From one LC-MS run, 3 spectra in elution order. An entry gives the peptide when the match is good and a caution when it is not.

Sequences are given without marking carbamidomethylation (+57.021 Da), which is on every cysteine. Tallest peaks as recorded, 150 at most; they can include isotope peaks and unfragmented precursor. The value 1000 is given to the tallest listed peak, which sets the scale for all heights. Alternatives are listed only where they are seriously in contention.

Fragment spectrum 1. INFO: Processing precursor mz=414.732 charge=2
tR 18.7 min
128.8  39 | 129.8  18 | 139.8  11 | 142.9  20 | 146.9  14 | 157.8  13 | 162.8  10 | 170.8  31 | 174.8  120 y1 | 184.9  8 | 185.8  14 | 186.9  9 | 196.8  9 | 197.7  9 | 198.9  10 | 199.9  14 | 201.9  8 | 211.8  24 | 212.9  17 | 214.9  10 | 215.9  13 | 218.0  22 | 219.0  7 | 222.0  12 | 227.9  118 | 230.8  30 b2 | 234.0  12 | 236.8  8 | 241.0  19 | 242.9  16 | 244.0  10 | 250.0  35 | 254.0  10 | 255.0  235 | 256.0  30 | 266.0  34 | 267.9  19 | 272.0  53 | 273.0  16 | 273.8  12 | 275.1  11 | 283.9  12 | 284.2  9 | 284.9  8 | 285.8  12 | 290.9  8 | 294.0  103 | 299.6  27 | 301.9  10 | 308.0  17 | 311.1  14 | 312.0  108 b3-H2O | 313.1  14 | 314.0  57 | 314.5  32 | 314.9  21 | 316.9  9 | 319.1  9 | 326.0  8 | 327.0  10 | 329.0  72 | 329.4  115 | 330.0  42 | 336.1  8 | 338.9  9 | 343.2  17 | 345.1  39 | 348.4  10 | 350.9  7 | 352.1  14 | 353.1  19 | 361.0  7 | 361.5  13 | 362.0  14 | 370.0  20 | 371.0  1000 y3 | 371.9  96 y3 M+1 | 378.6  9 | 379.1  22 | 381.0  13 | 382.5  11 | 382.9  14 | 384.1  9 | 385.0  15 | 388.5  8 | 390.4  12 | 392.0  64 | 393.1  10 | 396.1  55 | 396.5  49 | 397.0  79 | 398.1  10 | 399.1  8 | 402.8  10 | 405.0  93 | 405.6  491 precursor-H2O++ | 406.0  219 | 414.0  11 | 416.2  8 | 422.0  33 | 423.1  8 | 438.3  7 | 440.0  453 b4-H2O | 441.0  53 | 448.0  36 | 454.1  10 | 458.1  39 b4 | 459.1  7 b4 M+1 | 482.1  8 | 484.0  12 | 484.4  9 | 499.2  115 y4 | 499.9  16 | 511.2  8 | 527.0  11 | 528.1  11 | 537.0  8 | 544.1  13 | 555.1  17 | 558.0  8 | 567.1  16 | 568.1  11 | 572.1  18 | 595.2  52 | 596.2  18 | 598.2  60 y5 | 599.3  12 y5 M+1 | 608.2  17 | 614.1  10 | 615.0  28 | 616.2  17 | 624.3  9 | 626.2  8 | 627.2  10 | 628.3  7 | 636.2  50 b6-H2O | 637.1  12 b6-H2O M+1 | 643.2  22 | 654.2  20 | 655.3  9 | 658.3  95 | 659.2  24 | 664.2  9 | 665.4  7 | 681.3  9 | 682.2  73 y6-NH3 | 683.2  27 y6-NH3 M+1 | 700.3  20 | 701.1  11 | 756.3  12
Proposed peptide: ETVQPVR (0.40)

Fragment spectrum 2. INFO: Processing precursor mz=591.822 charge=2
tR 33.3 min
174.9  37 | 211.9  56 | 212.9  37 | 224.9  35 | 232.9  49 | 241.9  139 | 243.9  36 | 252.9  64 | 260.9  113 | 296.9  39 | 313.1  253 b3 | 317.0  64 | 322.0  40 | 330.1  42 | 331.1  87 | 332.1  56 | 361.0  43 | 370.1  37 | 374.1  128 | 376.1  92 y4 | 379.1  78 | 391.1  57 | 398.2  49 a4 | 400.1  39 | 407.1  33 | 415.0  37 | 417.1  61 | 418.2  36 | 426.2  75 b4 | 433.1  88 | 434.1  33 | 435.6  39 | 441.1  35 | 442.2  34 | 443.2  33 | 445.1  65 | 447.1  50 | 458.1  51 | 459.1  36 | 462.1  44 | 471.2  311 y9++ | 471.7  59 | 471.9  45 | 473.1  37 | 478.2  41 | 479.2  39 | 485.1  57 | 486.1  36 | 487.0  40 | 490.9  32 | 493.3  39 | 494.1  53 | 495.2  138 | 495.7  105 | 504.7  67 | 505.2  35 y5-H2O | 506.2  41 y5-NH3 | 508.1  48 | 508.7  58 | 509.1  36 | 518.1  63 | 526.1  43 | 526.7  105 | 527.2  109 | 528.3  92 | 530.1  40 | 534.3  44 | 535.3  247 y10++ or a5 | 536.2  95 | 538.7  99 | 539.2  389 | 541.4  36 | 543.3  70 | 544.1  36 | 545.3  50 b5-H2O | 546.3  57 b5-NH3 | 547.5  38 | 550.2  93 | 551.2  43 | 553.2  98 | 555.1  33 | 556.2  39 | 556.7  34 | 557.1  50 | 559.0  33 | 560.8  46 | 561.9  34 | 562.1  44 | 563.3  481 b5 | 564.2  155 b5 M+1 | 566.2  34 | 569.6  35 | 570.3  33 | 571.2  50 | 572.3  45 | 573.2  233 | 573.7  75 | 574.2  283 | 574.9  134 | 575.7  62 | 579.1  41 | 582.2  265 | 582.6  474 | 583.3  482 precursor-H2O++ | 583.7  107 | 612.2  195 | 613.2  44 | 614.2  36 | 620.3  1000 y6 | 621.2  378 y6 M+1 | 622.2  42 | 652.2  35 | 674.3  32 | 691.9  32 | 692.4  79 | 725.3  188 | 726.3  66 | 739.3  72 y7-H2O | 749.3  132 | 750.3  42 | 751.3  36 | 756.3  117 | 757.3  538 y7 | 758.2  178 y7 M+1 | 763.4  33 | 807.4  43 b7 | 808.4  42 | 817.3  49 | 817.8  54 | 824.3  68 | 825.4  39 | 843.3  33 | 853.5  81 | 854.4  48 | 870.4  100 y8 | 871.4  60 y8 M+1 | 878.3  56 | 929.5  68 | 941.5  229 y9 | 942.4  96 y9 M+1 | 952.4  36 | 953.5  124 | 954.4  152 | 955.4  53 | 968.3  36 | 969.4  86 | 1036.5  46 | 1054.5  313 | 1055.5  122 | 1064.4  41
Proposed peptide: LQALHPFGSGR (0.99)
Elemental formula: C53H83N17O14
Calculated mass: 1181.6305 Da

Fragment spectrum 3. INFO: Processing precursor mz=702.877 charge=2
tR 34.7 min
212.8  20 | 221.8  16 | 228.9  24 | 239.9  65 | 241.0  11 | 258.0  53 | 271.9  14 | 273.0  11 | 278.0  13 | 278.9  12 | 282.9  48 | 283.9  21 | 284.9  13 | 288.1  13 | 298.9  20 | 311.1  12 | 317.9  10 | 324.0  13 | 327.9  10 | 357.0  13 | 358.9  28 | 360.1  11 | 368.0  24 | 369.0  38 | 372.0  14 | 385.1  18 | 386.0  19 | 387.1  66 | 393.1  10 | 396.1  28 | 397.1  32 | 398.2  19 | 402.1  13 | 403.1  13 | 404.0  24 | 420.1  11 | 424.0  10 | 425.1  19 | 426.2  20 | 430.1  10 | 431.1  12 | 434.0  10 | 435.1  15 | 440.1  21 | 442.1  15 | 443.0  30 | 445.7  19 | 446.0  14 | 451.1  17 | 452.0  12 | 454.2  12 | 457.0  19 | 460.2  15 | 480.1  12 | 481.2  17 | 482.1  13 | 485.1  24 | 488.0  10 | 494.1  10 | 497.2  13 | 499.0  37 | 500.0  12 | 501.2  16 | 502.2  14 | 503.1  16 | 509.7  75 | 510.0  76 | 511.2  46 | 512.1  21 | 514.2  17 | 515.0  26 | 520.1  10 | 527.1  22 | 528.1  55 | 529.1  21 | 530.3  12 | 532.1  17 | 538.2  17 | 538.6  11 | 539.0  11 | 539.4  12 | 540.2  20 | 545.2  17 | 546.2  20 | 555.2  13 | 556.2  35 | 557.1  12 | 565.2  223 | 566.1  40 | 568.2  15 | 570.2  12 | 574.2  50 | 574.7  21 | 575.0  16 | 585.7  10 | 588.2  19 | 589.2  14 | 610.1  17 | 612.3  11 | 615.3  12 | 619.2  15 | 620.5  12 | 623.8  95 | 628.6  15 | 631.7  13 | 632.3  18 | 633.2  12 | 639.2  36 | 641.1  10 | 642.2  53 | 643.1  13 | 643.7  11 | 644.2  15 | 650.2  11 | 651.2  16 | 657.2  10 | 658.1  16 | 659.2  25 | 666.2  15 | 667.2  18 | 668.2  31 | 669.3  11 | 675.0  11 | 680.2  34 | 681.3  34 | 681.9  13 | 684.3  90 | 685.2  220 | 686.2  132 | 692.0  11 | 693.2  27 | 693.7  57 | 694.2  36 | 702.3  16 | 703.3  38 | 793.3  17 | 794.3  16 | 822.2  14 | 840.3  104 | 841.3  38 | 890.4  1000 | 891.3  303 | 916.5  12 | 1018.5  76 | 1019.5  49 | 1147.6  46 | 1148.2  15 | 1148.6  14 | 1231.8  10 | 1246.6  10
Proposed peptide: no reliable match

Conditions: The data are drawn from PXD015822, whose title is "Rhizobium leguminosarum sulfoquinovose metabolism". The material is from Rhizobium cf. leguminosarum. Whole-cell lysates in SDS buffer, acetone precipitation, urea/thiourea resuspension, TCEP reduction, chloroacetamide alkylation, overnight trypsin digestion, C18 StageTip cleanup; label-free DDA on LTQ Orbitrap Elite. Proteins were proteolysed with trypsin. Instrument: LTQ Orbitrap Elite, CID. Expect fragment mass errors of up to 0.5 m/z.